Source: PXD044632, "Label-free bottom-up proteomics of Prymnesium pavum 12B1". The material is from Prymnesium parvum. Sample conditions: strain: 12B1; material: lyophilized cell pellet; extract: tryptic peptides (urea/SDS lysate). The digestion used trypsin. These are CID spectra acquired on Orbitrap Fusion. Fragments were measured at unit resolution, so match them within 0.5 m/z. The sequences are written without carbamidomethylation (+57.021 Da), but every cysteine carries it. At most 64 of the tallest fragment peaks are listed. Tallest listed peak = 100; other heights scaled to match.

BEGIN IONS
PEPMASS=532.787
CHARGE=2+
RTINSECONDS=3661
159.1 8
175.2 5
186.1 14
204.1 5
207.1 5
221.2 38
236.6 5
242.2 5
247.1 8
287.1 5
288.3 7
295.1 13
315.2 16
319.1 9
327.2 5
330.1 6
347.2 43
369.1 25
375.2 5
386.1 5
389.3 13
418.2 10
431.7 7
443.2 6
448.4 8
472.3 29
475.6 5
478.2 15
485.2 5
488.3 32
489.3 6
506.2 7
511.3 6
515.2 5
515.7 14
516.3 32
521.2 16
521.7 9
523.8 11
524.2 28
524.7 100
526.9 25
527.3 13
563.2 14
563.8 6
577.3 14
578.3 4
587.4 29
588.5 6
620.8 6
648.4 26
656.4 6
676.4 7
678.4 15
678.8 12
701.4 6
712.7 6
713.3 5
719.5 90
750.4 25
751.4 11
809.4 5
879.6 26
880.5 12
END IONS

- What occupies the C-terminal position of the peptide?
  R, arginine.

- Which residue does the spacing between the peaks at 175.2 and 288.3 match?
  The interval measures 113.1 and matches leucine or isoleucine (L/I), residue mass 113.1.

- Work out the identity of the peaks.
  y1 175.2, y2 288.3, y3 389.3, y4 488.3, y5 587.4, y6 750.4, y7 879.6, b2 186.1, b3 315.2, b4 478.2, b5 577.3, b6 676.4, a3 287.1, precursor-H2O 2+ 523.8, precursor-NH3 2+ 524.7, y4 isotope 489.3, b5 isotope 578.3, y5 isotope 588.5, y6 isotope 751.4, y7 isotope 880.5

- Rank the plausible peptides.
  NAEYVVTLR, confident, 99%

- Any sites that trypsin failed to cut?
  None were missed.

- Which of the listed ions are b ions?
  b2, b3, b4, b5 and b6.

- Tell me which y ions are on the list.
  y1, y2, y3, y4, y5, y6 and y7.

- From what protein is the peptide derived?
  EF-hand domain-containing protein (AB1Y20_010388, A0AB34IRC2), residues 149 to 157.